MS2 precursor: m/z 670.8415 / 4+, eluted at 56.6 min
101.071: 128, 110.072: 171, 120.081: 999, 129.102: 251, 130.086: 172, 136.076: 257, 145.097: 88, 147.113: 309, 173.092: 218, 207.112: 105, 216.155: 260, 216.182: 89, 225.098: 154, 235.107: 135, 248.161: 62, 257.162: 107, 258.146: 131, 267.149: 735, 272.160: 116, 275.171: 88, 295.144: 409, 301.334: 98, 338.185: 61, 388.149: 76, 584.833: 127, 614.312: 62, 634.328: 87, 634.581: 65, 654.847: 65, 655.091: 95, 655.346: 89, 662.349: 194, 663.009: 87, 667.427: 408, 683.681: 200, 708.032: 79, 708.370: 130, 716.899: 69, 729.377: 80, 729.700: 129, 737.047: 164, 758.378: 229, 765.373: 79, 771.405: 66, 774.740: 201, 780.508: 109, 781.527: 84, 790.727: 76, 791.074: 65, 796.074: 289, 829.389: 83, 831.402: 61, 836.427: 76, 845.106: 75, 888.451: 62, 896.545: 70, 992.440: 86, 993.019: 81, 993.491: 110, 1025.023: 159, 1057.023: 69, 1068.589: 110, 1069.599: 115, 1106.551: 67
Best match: FFLSHPSYRHLADRM[Oxidation]GTPYLQK
Posterior probability: 90%
Formula: C123H182N34O32S
Cleavages seen: 7 of 21
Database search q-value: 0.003
Protein: Dynamin-1 (Dnm1, P39053)
Taxon: Mus musculus
Observed mass: 2679.337 Da
Residues the ladder does not order: S4-H5, S7-L20
Fragment matches: {"147.113": "y1", "275.171": "y2", "1025.023": "y17++", "683.681": "y17+++", "758.378": "y19+++", "796.074": "y20+++", "845.106": "y21+++", "295.144": "b2", "729.377": "b6", "129.102": "y1-H2O", "130.086": "y1-NH3", "257.162": "y2-H2O", "258.146": "y2-NH3", "993.019": "y17-CH4SO++", "614.312": "b5-H2O", "1057.023": "b18-NH3++", "267.149": "a2", "225.098": "int SH", "338.185": "int LSH", "101.071": "immonium Q", "110.072": "immonium H", "120.081": "immonium F", "136.076": "immonium Y"}

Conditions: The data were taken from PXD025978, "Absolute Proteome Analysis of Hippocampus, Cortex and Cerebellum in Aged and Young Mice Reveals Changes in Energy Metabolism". The sample originates from Mus musculus. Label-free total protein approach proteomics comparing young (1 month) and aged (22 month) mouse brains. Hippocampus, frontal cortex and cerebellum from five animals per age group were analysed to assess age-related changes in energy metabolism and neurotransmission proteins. The sample: strain: C57BL/10J; extract: SDS lysate, MED FASP LysC and trypsin digest. Peptides were produced with trypsin as the protease. Instrument: Q Exactive HF; fragmentation: HCD.